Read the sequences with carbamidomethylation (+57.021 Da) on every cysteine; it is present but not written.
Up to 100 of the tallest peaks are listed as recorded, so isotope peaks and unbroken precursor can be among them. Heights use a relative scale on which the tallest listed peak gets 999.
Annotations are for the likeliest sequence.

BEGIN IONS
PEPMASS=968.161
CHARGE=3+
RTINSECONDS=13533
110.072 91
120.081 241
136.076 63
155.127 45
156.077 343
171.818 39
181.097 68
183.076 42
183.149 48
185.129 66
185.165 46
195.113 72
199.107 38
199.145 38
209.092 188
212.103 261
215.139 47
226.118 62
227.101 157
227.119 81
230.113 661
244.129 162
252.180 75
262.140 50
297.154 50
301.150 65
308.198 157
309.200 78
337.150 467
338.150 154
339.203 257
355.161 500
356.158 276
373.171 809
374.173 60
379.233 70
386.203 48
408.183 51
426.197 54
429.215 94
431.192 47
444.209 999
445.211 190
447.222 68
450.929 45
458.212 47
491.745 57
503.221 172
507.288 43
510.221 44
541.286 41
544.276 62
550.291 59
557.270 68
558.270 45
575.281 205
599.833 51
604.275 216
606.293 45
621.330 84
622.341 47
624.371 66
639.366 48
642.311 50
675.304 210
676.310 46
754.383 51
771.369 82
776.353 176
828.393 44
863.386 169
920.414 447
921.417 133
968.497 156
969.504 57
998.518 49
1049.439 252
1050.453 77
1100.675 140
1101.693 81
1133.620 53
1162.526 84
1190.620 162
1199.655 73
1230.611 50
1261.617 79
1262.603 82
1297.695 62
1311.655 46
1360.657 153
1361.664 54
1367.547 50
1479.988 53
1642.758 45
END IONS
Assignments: 156.08: y1 +H, 356.16: y3 +EA, 503.22: y4 +F, 604.28: y5 +T, 675.30: y6 +A, 776.35: y7 +T, 863.39: y8 +S, 920.41: y9 +G, 1049.44: y10 +E, 1162.53: y11 +L, 1261.62: y12 +V, 1360.66: y13 +V, 373.17: b3 +[+42.0106]-TTQ, 444.21: b4 +A, 642.31: b6 +PT, 998.52: y19-NH3++, 227.10: b2-H2O, 355.16: b3-H2O, 426.20: b4-H2O, 771.37: b7-H2O, 181.10: int(PT-H2O), 199.11: int(PT), 199.15: int(VV), 212.10: int(TQ-H2O), 226.12: int(QP), 230.11: int(TQ), 297.15: int(QAP), 301.15: int(TQA), 339.20: int(QPL), 447.22: int(PTFT), 575.28: int(PTFTQ), 624.37: int(PLQSVV), 110.07: Imm-H, 120.08: Imm-F, 374.17: b3 isotope, 445.21: b4 isotope, 676.31: y6 isotope, 921.42: y9 isotope, 1361.66: y13 isotope
Interpretation: [+42.0106]-TTQAPTFTQPLQSVVVLEGSTATFEAH (almost certain)
Modifications: acetylation on the N-terminus
Formula: C129H200N32O44
Monoisotopic mass: 2901.4396 Da
Matched intensity: 65%
Bond coverage: 15 of 26
Protein: Titin (TTN, Q8WZ42)
Residues: 2-28
Protein's organism: Homo sapiens
Measured neutral mass: 2901.461 Da

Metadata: The specimen is from Homo sapiens. Sample details: material: formalin-fixed paraffin-embedded tumor tissue; clinical group: diffuse large B-cell lymphoma; mixed: patient tumor and super-SILAC cell line standard; extract: tryptic peptides, strong anion exchange fractionation. Precursor fragmentation: HCD.